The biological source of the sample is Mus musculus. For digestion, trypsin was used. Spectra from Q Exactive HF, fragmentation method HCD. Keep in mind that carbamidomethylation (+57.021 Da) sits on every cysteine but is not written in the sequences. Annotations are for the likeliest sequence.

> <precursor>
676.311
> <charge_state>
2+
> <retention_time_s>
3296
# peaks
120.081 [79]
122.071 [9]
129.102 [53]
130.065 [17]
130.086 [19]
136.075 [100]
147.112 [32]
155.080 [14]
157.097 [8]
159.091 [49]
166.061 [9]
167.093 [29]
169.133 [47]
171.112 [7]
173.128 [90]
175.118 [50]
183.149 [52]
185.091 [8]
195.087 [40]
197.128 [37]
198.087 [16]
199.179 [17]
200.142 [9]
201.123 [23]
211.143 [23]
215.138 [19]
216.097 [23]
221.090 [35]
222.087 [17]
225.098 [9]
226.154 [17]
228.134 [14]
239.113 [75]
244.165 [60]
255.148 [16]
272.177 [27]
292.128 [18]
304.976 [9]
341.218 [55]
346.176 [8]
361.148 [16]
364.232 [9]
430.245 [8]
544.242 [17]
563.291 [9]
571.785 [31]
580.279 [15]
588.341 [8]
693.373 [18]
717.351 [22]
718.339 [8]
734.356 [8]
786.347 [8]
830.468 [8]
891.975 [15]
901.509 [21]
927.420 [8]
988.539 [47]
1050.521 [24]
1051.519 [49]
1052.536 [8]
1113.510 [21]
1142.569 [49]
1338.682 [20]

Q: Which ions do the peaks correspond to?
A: 147.112 is y1, 244.165 is y2, 430.245 is y3, 1113.510 is y8, 239.113 is b2, 129.102 is y1-H2O, 130.086 is y1-NH3, 226.154 is y2-H2O, 136.075 is imm. Y, 159.091 is imm. W

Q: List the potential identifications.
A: THWGYYNWPK, 0.99
Likely interfering peptide: LLHSALEVLSNR, 2+, precursor 676.39. Ions: 175.118 is y1, 364.232 is b3, 588.341 is y5, 830.468 is y7, 901.509 is y8, 988.539 is y9